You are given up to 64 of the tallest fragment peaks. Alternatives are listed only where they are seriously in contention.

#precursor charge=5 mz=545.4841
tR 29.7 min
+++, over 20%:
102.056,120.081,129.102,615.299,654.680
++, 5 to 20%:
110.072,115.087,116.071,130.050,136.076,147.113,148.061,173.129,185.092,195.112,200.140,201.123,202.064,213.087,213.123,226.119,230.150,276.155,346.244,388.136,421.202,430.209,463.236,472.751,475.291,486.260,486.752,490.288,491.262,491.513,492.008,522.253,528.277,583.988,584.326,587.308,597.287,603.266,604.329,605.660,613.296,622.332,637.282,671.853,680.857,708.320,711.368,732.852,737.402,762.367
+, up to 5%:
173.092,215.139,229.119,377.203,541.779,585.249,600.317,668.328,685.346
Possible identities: {"KVEEEFPDLSKHNNHMAKVLTKE": "strong"}
PTMs: none; Monoisotopic mass: 2722.3748 Da; Precursor mass error: +3.4 ppm; Bond coverage: 10 of 22; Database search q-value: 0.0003; Source protein: creatine kinase (C7ASM1); Precursor neutral mass: 2722.384 Da; Stretches of unproven order: K1-E4, L9-K11, H12-V19
What each peak is: 148.061: y1, 276.155: y2, 377.203: y3, 490.288: y4, 711.368: y12^2, 583.988: y15^3, 622.332: y16^3, 654.680: y17^3, 486.260: b4, 615.299: b5, 762.367: b6, 430.209: b7^2, 130.050: y1-H2O, 597.287: b5-H2O, 587.308: a5, 388.136: int. EEE, 102.056: Imm-E, 110.072: Imm-H, 120.081: Imm-F, 584.326: y15^3 13C
Likely also present: KYETDAIQRTEELEEAKK, 4+, precursor 546.03. Ions: 147.113: y1, 346.244: y3, 475.291: y4, 522.253: b4, 604.329: y5, 637.282: b5, 708.320: b6

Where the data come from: Organism of origin: Siniperca chuatsi. The study profiles the peptidome of Chouguiyu, a traditional fermented mandarin fish, after 0, 4 and 8 days of fermentation, with three samples per time point. It aims to identify ACE inhibitory peptides, their precursor proteins, and the microbes whose proteases may form them. Experimental condition: material: fermented fish (Chouguiyu); treatment: spontaneous fermentation; time: 8 days fermentation; extract: peptide extract (0.01 M HCl, ethanol deproteinised). No digest: the peptides were measured without adding a protease. Peptides were fragmented with HCD and the spectra were recorded on Q Exactive HF.